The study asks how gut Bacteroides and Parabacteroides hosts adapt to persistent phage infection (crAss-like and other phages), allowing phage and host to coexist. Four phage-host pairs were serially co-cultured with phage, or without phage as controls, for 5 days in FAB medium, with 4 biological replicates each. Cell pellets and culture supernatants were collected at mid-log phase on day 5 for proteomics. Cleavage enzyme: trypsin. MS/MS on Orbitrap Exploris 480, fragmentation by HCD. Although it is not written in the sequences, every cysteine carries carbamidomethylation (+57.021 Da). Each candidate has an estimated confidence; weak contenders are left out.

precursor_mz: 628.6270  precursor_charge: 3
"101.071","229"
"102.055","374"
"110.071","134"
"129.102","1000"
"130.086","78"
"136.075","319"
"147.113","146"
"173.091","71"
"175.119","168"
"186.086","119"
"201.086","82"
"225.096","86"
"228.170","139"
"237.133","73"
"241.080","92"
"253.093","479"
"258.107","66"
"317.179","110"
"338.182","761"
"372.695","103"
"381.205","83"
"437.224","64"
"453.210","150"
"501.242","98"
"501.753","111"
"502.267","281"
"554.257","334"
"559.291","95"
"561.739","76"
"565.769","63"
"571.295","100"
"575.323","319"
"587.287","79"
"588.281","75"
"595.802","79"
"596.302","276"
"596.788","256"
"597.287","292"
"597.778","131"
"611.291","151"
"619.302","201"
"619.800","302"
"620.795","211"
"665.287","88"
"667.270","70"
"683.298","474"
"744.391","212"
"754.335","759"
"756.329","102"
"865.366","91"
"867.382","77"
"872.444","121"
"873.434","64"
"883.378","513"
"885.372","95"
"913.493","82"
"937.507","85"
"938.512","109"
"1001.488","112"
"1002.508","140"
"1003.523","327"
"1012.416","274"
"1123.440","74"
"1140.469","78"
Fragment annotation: y1 +R at 175.12, y2 +Y at 338.18, y3 +D at 453.21, y4 +T at 554.26, y5 +E at 683.30, y6 +A at 754.34, y7 +E at 883.38, y8 +E at 1012.42, y9 +Q at 1140.47, b2 +VK at 228.17, b7 at 744.39, b7^2 at 372.70, b8 +Q at 872.44, b9 +E at 1001.49, b9^2 at 501.24, b10^2 +E at 565.77, y5-H2O at 665.29, y7-H2O at 865.37, y9-NH3 at 1123.44, y9-H2O^2 at 561.74, internal EA-CO at 173.09, internal GQ at 186.09, internal EA at 201.09, internal QE at 258.11, imm(Q) at 101.07, imm(E) at 102.06, imm(Y) at 136.08
Suggested sequence: VKETTGQQEEAETDYR
Confidence in the match: very high
Molecular formula: C77H122N22O33 | Calculated monoisotopic mass: 1882.8545 Da | Error: +2.5 ppm | Intensity explained: 48% | Bonds covered: 10 of 15 | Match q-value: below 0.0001 | Observed mass: 1882.859 Da | Residues the ladder does not order: V1-K2, E3-Q7